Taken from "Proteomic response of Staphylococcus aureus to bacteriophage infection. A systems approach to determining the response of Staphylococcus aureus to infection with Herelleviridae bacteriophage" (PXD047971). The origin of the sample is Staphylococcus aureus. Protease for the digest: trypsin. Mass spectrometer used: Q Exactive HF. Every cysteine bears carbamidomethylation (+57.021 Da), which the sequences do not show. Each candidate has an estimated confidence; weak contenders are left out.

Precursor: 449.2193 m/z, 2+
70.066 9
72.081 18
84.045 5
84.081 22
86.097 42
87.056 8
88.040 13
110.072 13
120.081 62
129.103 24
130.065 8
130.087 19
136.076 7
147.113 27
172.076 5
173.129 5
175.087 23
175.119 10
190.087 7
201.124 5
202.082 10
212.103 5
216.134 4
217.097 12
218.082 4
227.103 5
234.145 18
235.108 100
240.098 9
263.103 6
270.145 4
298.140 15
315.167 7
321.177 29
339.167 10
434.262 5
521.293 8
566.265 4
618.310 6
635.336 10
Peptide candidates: {"DFNSLSSK": 0.99}
Mods: none
Calculated monoisotopic mass: 896.4240 Da
Neutral mass: 896.424 Da
Labelled peaks: imm K-NH3 = 84.08, imm L/I = 86.10, imm N = 87.06, a1 = 88.04, imm F = 120.08, y1-H2O = 129.10, y1-NH3 = 130.09, y1 = 147.11, int(SL-CO) = 173.13, int(SL) = 201.12, int(NS) = 202.08, y2-H2O = 216.13, y2 = 234.15, a2 = 235.11, b2 = 263.10, int(NSL) = 315.17, y3 = 321.18, y4 = 434.26, y5 = 521.29, y6-NH3 = 618.31, y6 = 635.34